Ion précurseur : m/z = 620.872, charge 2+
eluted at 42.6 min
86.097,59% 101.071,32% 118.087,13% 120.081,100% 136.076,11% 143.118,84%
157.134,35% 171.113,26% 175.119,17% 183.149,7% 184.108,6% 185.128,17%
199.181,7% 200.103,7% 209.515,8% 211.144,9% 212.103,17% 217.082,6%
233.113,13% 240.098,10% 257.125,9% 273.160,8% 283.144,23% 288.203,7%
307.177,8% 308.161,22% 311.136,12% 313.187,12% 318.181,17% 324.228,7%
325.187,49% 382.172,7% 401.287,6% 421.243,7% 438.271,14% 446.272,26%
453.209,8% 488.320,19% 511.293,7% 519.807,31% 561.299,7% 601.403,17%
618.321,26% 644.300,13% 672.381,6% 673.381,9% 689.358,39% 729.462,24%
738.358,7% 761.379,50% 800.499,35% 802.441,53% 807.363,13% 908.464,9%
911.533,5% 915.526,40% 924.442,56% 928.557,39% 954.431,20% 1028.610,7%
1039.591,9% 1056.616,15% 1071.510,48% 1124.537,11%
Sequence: ALQQAQLSLLR
Probability correct: 99%
Not ruled out: none
Modified residues: none | Monoisotopic mass: 1239.7299 Da | Bond coverage: 9 of 10 | Species: Synechocystis sp. | Neutral mass: 1239.729 Da
Annotation: 86.097 -> imm L/I, 101.071 -> imm Q, 157.134 -> a2, 175.119 -> y1, 185.128 -> b2, 288.203 -> y2, 313.187 -> b3, 401.287 -> y3, 488.320 -> y4, 519.807 -> y9-18^2+, 601.403 -> y5, 729.462 -> y6, 800.499 -> y7, 911.533 -> y8-17, 928.557 -> y8, 1039.591 -> y9-17, 1056.616 -> y9
Probably co-isolated: GIFYGRVDTDV, 2+, precursor 621.31. Ions: 118.087 -> y1, 171.113 -> b2, 233.113 -> y2, 318.181 -> b3, 761.379 -> y7, 908.464 -> b8, 924.442 -> y8, 1071.510 -> y9, 1124.537 -> b10

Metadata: Material from Synechocystis sp. PCC 6803 substr. GT-I was analysed. The study asks why oscillating transcription under day-night cycles does not translate into oscillating protein levels in cyanobacteria. Synechocystis sp. PCC 6803 was grown in a turbidostat photobioreactor under an artificial sinusoidal day-night light regime and sampled at five diurnal time points in duplicate. The runs are the shotgun proteomics layer of a transcriptome, translatome and proteome comparison. Sample details: strain: PCC 6803 substrain GT-I; material: cells; medium: BG-11; setting: turbidostat photobioreactor, artificial day-night light regime, 7% CO2. Digestion of the proteins employed trypsin. Spectra were acquired by HCD fragmentation; the instrument was Q Exactive HF.